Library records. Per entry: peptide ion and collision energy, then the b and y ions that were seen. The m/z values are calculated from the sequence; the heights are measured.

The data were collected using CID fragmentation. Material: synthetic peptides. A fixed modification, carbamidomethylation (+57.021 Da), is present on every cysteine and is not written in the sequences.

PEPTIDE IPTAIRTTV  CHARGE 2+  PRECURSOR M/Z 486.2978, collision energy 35
211.144 6 b2
219.134 3 y2
238.645 1 y4^2
295.187 1 y5^2
312.192 2 b3
320.182 1 y3
377.235 2 b7^2
381.229 4 y7^2
383.229 5 b4
427.758 35 b8^2
429.756 100 y8^2
476.283 17 y4
496.313 3 b5
589.367 14 y5
652.414 1 b6
660.404 10 y6
753.462 2 b7
761.452 19 y7
854.509 2 b8
858.504 6 y8

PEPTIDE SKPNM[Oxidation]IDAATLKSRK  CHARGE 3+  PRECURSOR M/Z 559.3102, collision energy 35
214.119 1 b4^2
216.134 9 b2
303.214 1 y2
313.187 1 b3
316.216 1 y5^2
344.178 1 b6^2
366.740 2 y6^2
390.246 4 y3
402.259 1 y7^2
427.230 1 b4
437.210 1 b8^2
437.777 11 y8^2
495.291 3 y9^2
518.341 6 y4
523.253 2 b10^2
551.833 1 y10^2
574.265 1 b5
579.795 1 b11^2
625.350 3 y11^2
631.425 2 y5
682.372 4 y12^2
687.349 1 b6
687.358 1 b13^2
730.898 100 y13^2
765.409 3 b14^2
802.376 4 b7
803.510 2 y7
873.413 1 b8
874.547 3 y8
944.451 1 b9
989.574 1 y9
1045.498 1 b10
1102.658 1 y10
1158.582 1 b11
1249.693 1 y11

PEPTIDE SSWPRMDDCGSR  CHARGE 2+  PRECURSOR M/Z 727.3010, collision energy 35
262.151 2 y2
319.172 1 y3
355.132 2 y6^2
361.151 1 b3
373.176 3 b6^2
420.652 2 y7^2
458.203 2 b4
479.203 90 y4
488.203 1 b8^2
547.229 9 y9^2
568.218 1 b9^2
594.230 34 y5
596.729 18 b10^2
614.305 14 b5
640.245 9 b11^2
640.269 9 y10^2
709.257 96 y6
745.345 1 b6
840.297 6 y7
860.372 41 b7
975.399 100 b8
1093.451 2 y9
1135.430 1 b9
1192.451 2 b10
1279.483 4 b11
1279.531 4 y10

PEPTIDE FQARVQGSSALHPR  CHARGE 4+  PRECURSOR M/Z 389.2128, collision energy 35
137.082 1 y3^3
175.119 4 y1
198.455 1 y5^3
205.119 8 y3^2
227.466 1 y6^3
252.140 2 b4^2
256.477 1 y7^3
261.661 7 y4^2
272.172 35 y2
276.134 61 b2
297.180 7 y5^2
301.674 2 b5^2
318.170 1 y9^3
347.171 4 b3
351.193 5 y10^3
365.703 8 b6^2
384.212 2 y7^2
403.227 22 y11^3
409.231 25 y3
412.722 18 y8^2
469.592 100 y13^3
476.752 5 y9^2
481.246 4 b9^2
503.272 2 b4
516.765 7 b10^2
522.315 12 y4
526.286 11 y10^2
573.307 3 b11^2
593.352 4 y5
602.341 1 b5
604.336 1 y11^2
680.384 4 y6
690.363 1 b13^2
703.884 1 y13^2
730.399 1 b6
767.416 1 y7
787.421 1 b7
824.437 1 y8
874.453 1 b8
1032.522 1 b10